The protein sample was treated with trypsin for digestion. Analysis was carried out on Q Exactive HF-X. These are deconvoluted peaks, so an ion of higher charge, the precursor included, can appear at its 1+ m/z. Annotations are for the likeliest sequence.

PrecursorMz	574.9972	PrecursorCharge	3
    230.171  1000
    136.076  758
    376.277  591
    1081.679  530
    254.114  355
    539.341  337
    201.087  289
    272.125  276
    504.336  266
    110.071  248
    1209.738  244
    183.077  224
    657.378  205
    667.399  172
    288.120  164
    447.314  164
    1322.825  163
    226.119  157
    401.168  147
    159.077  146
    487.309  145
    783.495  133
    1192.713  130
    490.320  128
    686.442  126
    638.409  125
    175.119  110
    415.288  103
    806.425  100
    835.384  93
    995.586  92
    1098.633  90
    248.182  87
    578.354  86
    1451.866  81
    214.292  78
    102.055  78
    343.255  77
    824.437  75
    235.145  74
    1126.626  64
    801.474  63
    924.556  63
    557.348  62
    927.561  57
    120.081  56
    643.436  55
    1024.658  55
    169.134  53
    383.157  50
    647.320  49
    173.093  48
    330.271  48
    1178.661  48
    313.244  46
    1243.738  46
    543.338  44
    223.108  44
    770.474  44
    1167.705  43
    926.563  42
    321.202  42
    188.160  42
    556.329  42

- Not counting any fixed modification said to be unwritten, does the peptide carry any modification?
  Yes. Present: acetylation on the N-terminus, a TMT 6/10/11-plex tag on K8 and a TMT 6/10/11-plex tag on K11.

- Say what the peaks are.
  102.055 is immonium E | 136.076 is immonium Y | 159.077 is int. SA | 173.093 is a2 | 183.077 is b2-H2O | 201.087 is b2 | 230.171 is tag ion | 254.114 is b3-H2O | 272.125 is b3 | 288.120 is int. SAE | 376.277 is y1 | 383.157 is b4-H2O | 401.168 is b4 | 415.288 is int. GK(tmt) | 487.309 is y2-NH3 | 504.336 is y2 | 578.354 is int. GK(tmt)Y | 667.399 is y3 | 1024.658 is y4 | 1081.679 is y5 | 1192.713 is y6-NH3 | 1209.738 is y6 | 1322.825 is y7 | 1451.866 is y8

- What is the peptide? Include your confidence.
  (ac)-ASAELQGK(tmt)YQK(tmt)
How sure: firm

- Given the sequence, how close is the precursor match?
  The calculated m/z comes out at 574.9979, for an error of -1.2 ppm.

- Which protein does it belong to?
  Protein phosphatase 1 regulatory subunit 21 (PPP1R21, Q6ZMI0), residues 2 to 12.

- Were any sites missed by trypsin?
  The missed-cleavage count is 1, with no cut after K8.

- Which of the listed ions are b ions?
  b2, b3 and b4.